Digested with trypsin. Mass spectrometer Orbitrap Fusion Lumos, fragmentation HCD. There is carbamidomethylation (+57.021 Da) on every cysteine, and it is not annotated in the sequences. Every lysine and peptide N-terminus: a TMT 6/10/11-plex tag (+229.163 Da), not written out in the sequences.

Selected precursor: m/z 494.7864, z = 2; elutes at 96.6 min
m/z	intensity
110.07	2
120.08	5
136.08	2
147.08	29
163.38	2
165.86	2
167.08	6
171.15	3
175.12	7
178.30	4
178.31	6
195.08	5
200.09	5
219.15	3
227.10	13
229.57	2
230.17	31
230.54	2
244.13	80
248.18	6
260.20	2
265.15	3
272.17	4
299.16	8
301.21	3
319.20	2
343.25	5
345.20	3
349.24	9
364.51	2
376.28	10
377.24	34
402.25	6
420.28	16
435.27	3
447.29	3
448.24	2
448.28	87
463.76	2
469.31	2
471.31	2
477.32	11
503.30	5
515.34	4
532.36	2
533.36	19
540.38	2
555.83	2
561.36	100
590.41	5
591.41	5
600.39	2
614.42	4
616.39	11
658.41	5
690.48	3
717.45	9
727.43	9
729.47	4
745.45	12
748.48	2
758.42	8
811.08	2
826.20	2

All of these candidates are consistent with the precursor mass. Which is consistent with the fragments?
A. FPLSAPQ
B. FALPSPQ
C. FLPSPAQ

Selected: B, FALPSPQ. Matching the b and y ions to the spectrum gives 4 for A, 7 for B and 2 for C.

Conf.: 95%
Matched peaks:
  561.36 b3
  448.28 b2
  244.13 y2
  377.24 b1
  230.17 intact tag
  147.08 y1
  533.36 a3
  420.28 a2
  227.10 y2-NH3
  745.45 b5
  727.43 b5-H2O
  349.24 a1
  717.45 a5
  658.41 b4
  120.08 immonium F